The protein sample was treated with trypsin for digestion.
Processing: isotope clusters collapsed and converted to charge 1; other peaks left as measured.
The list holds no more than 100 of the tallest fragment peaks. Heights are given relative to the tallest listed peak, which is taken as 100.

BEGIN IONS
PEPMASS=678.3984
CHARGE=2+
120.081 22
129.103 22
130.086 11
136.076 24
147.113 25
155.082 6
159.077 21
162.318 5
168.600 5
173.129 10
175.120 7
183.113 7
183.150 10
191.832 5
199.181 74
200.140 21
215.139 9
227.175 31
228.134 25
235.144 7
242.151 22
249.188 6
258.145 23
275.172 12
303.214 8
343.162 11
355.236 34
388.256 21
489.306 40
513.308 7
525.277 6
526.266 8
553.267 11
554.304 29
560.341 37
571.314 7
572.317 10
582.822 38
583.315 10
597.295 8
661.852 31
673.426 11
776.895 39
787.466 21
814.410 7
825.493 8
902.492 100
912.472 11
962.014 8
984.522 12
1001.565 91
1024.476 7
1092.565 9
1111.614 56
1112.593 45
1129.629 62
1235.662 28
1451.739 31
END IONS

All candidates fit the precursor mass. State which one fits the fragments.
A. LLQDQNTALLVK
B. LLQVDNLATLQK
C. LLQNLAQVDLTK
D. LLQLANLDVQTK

It's B: LLQVDNLATLQK. Matched b and y ions by option: 5 for A, 12 for B, 5 for C and 5 for D.

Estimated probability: 0.99
What each peak is: {"129.103": "y1-H2O", "130.086": "y1-NH3", "147.113": "y1", "199.181": "a2", "200.140": "int QV-CO", "215.139": "int TL", "227.175": "b2", "228.134": "int QV", "242.151": "int LQ", "258.145": "y2-NH3", "275.172": "y2", "343.162": "int QVD", "355.236": "b3", "388.256": "y3", "489.306": "y4", "560.341": "y5", "673.426": "y6", "787.466": "y7", "902.492": "y8", "1001.565": "y9", "1111.614": "y10-H2O", "1112.593": "y10-NH3", "1129.629": "y10"}